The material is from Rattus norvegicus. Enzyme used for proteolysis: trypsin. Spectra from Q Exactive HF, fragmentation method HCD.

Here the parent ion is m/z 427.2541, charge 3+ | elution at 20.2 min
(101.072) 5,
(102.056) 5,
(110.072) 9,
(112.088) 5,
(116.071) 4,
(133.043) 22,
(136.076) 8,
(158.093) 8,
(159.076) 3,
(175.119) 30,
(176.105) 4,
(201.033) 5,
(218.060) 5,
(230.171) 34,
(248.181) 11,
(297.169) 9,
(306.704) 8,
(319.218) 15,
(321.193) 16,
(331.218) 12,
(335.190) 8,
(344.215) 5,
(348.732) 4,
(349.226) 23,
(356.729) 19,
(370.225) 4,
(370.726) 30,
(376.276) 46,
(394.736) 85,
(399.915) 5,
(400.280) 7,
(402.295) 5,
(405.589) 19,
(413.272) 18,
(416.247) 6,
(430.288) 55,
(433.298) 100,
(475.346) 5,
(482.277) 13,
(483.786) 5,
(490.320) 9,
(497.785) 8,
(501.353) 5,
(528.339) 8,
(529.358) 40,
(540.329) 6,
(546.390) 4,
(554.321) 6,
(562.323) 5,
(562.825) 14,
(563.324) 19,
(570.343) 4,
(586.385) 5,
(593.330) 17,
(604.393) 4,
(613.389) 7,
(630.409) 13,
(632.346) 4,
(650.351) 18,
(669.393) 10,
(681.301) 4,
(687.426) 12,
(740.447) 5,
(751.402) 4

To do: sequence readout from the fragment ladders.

For precursor m/z 427.2541 and charge 3+: neutral mass 1278.740 Da.

Starting from water plus a proton (19.018), the y series reads from the C-terminus:
y1 376.276: +357.258 = K(+229.16)
y2 433.298: +57.022 = G
y3 593.330: +160.032 = C(+57.02)
y4 650.351: +57.021 = G
y5 751.402: +101.051 = T
MH+ - last y ion: 528.35 = a gap that fits L/I + W, after taking off the terminal +229.16 (order open)

In the b series, reading runs from the N-terminus and begins at a proton (1.007):
b1 331.218: +330.211 = T with the terminal +229.16
b2 430.288: +99.070 = V
b3 529.358: +99.070 = V
b4 630.409: +101.051 = T
b5 687.426: +57.017 = G
MH+ - H2O - last b ion: 574.31 = residues left unassigned

It matches [TMT6plex]-TVVTGC[Carbamidomethyl]GK[TMT6plex], which is 1278.737 Da by calculation.

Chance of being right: 99%
Fragment matches: y2 433.30; b2 430.29; y1 376.28; b3 529.36; cleaved tag 230.17; imm(C(cam)) 133.04; y4 650.35; y3 593.33; b4 630.41; b1 331.22; b5 687.43; y3++ 297.17; a2 402.30; y5 751.40